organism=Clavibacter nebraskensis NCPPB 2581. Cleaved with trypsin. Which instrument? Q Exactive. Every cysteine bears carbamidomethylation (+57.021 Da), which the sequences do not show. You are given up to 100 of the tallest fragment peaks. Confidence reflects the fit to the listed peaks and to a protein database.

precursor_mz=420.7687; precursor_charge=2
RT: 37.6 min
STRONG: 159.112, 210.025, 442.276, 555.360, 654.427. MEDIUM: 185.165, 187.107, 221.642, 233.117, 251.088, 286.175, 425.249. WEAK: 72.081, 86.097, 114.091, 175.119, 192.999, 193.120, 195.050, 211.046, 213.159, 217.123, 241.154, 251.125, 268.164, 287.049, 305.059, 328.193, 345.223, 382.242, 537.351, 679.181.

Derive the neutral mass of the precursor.
First m/z − 1.00728, then × 2: 839.523 Da.

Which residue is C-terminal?
Residue: arginine (R).

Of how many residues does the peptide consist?
Number of residues: 8.

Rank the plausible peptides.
{"SVVLPGIR": "99%"}

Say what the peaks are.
{"72.081": "immonium V", "86.097": "immonium L/I", "159.112": "a2", "175.119": "y1", "185.165": "internal VL-CO", "187.107": "b2", "213.159": "internal VL", "221.642": "y4²⁺", "268.164": "b3-H2O", "286.175": "b3", "328.193": "y3-NH3", "345.223": "y3", "425.249": "y4-NH3", "442.276": "y4", "555.360": "y5", "654.427": "y6"}

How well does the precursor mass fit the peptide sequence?
Against the calculated m/z of 420.7687, the error is 0.0 ppm.

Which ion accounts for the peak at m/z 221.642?
The m/z 221.642 peak is y4²⁺, meaning the last 4 residues (PGIR), charge 2+.